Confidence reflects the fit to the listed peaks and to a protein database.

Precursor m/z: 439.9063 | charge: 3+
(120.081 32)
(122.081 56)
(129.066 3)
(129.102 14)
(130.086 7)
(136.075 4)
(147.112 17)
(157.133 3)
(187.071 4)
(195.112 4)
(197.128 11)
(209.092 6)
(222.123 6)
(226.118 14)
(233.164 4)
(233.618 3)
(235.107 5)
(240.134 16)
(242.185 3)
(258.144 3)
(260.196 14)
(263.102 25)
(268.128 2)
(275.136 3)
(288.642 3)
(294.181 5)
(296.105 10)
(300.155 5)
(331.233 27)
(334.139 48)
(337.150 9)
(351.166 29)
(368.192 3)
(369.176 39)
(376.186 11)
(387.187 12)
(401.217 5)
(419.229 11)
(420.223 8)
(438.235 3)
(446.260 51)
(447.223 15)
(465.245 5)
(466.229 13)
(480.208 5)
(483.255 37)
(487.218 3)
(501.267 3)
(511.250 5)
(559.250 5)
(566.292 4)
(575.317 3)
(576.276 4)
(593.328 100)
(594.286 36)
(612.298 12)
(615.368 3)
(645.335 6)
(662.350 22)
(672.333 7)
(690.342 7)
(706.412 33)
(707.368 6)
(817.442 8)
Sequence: EKEPQIFDAIK (prob. 99%)
PTMs: none | Formula: C60H96N14O19 | Monoisotopic mass: 1316.6976 Da | Cleavages seen: 8 of 10 | Observed mass: 1316.697 Da
Peak assignments:
ion	m/z
y1	147.112
y2	260.196
y3	331.233
y4	446.260
y5	593.328
y6	706.412
b2	258.144
b3	387.187
b5	612.298
y1-H2O	129.102
y1-NH3	130.086
y2-H2O	242.185
y5-H2O	575.317
y7-NH3	817.442
b2-H2O	240.134
b3-H2O	369.176
b4-H2O	466.229
b4-H2O++	233.618
b5-H2O	594.286
b6-H2O	707.368
int(DA)	187.071
int(PQ)	226.118
int(FD-CO)	235.107
int(FD)	263.102
int(DAI)	300.155
int(FDA)	334.139
int(IFD)	376.186
int(IFDA)	447.223
int(KEPQ)	483.255
int(PQIFDA)	672.333
immonium F	120.081

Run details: The sample was prepared from Staphylococcus aureus. The study asks how host-mediated stress (acidic pH, neutrophils, murine abscesses) and antibiotic treatment promote antibiotic-tolerant persisters in Staphylococcus aureus. Proteomics of insoluble protein fractions was used to link protein aggregation with dormancy and regrowth. Sample conditions: extract: insoluble protein fraction, trypsin digest. Proteolysis was carried out with trypsin. Data acquired on Q Exactive.